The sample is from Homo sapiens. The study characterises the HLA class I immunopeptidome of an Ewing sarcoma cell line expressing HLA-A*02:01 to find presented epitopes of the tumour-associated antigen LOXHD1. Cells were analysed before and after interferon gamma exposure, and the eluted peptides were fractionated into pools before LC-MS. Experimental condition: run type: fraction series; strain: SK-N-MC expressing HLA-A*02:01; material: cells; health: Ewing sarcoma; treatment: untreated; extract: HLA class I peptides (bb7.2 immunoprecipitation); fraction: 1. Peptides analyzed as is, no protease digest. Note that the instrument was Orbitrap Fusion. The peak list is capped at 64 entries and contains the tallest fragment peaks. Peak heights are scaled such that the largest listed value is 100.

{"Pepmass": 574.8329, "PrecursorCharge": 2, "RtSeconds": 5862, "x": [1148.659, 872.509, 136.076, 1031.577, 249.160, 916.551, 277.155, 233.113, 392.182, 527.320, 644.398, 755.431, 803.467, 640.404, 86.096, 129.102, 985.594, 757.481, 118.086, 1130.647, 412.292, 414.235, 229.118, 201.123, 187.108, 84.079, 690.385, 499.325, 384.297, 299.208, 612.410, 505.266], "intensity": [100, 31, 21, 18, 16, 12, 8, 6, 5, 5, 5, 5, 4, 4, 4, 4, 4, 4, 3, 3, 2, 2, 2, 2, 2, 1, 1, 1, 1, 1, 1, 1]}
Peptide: YLDIKGLLDV (prob. 99%)
Modifications: none | Theoretical neutral mass: 1147.6489 Da | Error: +2.1 ppm | Share of listed intensity explained: 90% | Backbone bonds with an ion: 8 of 9 | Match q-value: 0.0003 | Species: Homo sapiens
Explained peaks: Imm-L/I 86.096, y1 118.086, Imm-Y 136.076, int(LD-CO) 201.123, int(LD) 229.118, y2 233.113, a2 249.160, b2 277.155, int(IKG) 299.208, b3 392.182, int(IKGL) 412.292, int(DIKG) 414.235, b4 505.266, y6 644.398, b6 690.385, y7 757.481, b7 803.467, y8 872.509, b8 916.551, y9 985.594, b9 1031.577, precursor 1148.659